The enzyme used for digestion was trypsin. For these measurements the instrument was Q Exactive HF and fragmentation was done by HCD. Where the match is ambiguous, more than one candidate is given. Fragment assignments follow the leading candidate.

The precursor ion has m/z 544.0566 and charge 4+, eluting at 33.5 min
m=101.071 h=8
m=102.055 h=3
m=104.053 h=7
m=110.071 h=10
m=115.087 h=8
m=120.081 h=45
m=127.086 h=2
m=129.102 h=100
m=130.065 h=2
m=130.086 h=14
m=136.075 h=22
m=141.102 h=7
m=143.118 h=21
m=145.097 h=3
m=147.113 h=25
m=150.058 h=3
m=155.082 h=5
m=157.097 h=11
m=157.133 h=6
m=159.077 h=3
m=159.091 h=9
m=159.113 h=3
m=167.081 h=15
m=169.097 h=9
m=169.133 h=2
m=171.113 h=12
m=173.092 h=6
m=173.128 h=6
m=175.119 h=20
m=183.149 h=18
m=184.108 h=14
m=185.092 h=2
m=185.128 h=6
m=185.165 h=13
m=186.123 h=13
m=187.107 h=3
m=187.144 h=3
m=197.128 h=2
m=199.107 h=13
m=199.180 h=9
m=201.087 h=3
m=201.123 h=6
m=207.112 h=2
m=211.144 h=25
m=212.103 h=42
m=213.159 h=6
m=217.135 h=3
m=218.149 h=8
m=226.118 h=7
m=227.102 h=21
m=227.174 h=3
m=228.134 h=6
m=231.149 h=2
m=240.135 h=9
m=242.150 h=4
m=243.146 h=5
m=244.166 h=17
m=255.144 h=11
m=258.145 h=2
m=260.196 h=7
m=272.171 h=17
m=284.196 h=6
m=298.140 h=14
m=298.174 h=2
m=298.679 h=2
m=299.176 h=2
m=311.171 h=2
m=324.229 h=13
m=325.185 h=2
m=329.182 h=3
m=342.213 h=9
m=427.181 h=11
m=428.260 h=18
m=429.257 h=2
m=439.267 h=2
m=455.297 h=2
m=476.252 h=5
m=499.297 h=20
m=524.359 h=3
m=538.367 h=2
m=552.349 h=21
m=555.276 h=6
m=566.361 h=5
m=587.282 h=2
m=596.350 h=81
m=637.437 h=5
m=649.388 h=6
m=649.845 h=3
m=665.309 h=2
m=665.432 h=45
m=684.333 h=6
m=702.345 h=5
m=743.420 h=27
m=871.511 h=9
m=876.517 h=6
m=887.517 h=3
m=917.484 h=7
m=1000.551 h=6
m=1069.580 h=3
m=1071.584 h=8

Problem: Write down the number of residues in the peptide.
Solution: It has 21 residues.

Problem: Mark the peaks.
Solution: immonium E at 102.055, immonium F at 120.081, a2 at 129.102, internal PA-CO at 141.102, b2 at 157.097, internal PA at 169.097, internal VP-CO at 169.133, internal EA-CO at 173.092, y1 at 175.119, internal PI-CO at 183.149, internal PN-CO at 184.108, y3 2+ at 186.123, internal VP at 197.128, internal PE-CO at 199.107, internal II-CO at 199.180, internal EA at 201.087, internal PI at 211.144, internal PN at 212.103, internal PAG at 226.118, internal PE at 227.102, internal II at 227.174, internal AGV at 228.134, internal EK-H2O at 240.135, internal GGK at 243.146, y2-NH3 at 255.144, internal EK at 258.145, y2 at 272.171, internal PEA at 298.140, y6 2+ at 298.679, internal AEK-H2O at 311.171, internal PII at 324.229, b4-NH3 at 325.185, internal AEK at 329.182, b4 at 342.213, internal PEAE at 427.181, y4 at 428.260, b5 at 439.267, internal AEKF at 476.252, y5 at 499.297, b6 at 552.349, internal PEAEK at 555.276, y6 at 596.350, a7 at 637.437, b7 at 665.432, internal PEAEKF at 702.345, y7 at 743.420, y8 at 871.511, y9 at 1000.551, y10 at 1071.584

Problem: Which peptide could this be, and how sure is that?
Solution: VGGKPIIPNPEAEKFPAGVPR
Certainty: 0.99
Lower-ranked matches: none

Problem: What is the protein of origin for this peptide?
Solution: Uncharacterized protein (PCOR1329_LOCUS38157, A0ABN9TDY1, Prorocentrum cordatum), residues 33 to 53.

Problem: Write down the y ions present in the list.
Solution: y1, y2, y3, y4, y5, y6, y7, y8, y9 and y10.

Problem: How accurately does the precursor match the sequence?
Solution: Taking 544.0587 as the calculated m/z, the error equals -3.8 ppm.

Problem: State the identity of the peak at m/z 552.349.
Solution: m/z: 552.349 | Ion: b6 | Description: the first 6 residues (VGGKPI), charge 1+